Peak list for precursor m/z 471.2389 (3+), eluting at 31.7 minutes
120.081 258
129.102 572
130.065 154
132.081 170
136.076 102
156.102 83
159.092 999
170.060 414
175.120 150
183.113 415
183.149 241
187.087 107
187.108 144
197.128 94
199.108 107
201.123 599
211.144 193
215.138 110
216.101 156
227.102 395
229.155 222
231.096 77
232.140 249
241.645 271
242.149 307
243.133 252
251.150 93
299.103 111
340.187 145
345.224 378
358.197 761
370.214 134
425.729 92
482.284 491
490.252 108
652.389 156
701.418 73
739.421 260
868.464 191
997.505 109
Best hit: EVWEESGIHLGR (confident, 99%)
Mods: none
Error: +4.0 ppm
Share of listed intensity explained: 43%
Observed mass: 1410.695 Da
Explained peaks:
159.092 immonium W
201.123 a(2)
482.284 y(4)
345.224 y(3)
241.645 y(4)^2+
739.421 y(7)
232.140 y(2)
868.464 y(8)
652.389 y(6)
175.120 y(1)
370.214 y(7)^2+
997.505 y(9)
490.252 y(9)-18^2+
251.150 int IH
425.729 y(8)-18^2+

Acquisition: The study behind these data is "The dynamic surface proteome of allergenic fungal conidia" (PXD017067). Conditions of this sample: organism: Alternaria alternata; material: resting conidia. Digestion was done with trypsin. Mass spectrometer used: Q Exactive.